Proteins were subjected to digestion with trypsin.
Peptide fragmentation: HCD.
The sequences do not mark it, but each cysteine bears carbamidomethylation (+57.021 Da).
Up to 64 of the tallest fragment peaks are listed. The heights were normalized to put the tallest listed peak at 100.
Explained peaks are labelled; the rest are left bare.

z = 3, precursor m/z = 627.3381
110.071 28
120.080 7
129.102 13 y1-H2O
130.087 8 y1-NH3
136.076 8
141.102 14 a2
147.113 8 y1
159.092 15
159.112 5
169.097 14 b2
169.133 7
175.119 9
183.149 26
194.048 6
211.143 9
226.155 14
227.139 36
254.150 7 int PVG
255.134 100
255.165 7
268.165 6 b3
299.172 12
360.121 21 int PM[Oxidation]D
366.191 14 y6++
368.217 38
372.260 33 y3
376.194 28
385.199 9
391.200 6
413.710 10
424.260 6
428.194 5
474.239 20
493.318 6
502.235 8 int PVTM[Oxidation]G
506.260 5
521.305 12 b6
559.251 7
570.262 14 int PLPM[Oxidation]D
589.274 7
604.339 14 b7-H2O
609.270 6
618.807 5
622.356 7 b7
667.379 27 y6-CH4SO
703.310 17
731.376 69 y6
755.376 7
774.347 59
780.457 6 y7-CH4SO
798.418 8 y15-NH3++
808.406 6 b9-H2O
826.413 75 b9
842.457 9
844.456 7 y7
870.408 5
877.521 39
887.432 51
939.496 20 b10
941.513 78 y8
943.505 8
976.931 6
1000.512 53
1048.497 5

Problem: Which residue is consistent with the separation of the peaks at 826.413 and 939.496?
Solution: Here the gap is 113.083, a match for leucine or isoleucine (L/I) with its residue mass of 113.084.

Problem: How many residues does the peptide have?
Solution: Residue count: 18.

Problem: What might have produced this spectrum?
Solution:
  APVGPVTM[Oxidation]GLPLPM[Oxidation]DPKK	firm, 98%